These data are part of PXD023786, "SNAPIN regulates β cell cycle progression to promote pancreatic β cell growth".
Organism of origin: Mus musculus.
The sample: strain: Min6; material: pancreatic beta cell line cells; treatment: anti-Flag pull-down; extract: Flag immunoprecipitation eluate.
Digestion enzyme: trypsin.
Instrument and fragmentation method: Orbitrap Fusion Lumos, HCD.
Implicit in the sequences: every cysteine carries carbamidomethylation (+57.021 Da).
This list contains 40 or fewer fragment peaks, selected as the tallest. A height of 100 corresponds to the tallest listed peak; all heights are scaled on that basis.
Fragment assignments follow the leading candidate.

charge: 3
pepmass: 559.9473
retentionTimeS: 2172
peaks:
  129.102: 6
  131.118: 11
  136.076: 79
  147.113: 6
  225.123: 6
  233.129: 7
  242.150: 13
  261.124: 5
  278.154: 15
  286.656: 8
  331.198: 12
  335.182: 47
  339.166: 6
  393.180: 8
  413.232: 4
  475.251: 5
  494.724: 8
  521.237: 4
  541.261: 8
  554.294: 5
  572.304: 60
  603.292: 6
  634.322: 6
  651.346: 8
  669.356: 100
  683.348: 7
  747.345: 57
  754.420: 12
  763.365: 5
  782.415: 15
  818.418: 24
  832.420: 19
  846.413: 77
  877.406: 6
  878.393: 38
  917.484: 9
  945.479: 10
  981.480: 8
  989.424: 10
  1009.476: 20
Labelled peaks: 147.11 is y1, 331.20 is y3, 475.25 is y5, 572.30 is y6, 286.66 is y6²⁺, 669.36 is y7, 335.18 is y7²⁺, 832.42 is y8, 603.29 is b5, 747.35 is b7, 846.41 is b8, 1009.48 is b9, 129.10 is y1-H2O, 554.29 is y6-H2O, 651.35 is y7-H2O, 683.35 is b7-CH4SO, 782.42 is b8-CH4SO, 945.48 is b9-CH4SO, 818.42 is a8, 981.48 is a9, 233.13 is int(YP-CO), 261.12 is int(YP), 339.17 is int(PPGS), 136.08 is imm. Y
Rank 1: RAM[+15.9949]LDSGVYPPGSPSK
Probability: 99%
Mods: oxidation on M3
Molecular formula: C72H116N20O24S
Theoretical neutral mass: 1676.8192 Da
Explained intensity: 79%
Bonds covered: 8 of 15
Taxon: Mus musculus
Neutral mass: 1676.820 Da
Order not fixed by the main ion series: R1-D5, S6-G7, G12-S13, P14-S15